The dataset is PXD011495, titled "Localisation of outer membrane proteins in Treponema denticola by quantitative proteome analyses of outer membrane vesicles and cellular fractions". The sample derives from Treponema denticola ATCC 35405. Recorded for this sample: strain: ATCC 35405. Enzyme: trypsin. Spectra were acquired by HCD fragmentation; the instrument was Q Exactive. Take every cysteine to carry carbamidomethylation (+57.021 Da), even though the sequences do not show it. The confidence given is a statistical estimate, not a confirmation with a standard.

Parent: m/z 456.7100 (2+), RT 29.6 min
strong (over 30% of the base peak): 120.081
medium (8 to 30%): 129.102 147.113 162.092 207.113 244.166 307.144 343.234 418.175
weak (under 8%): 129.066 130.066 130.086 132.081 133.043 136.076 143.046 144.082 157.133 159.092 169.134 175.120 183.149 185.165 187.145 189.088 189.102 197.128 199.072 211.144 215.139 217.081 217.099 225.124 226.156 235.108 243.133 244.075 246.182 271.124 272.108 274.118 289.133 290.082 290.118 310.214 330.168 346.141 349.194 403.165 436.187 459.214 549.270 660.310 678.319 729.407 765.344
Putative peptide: FSEIECK [high]
Elemental formula: C39H61N9O14S
Monoisotopic mass: 911.4059 Da
Matched intensity: 72%
From protein: DNA-directed RNA polymerase subunit beta (rpoB, Q73JJ7)
Ion assignments: 120.081 (imm F), 129.102 (y1-18), 130.086 (y1-17), 133.043 (imm C(cam)), 147.113 (y1), 189.088 (internal SE-28), 199.072 (internal SE-18), 207.113 (a2), 215.139 (internal EI-28), 217.081 (internal SE), 217.099 (b2-18), 225.124 (internal EI-18), 235.108 (b2), 243.133 (internal EI), 289.133 (y2-18), 290.082 (internal EC), 290.118 (y2-17), 307.144 (y2), 330.168 (internal SEI), 346.141 (b3-18), 403.165 (internal IEC), 418.175 (y3-18), 436.187 (y3), 549.270 (y4), 678.319 (y5), 765.344 (y6)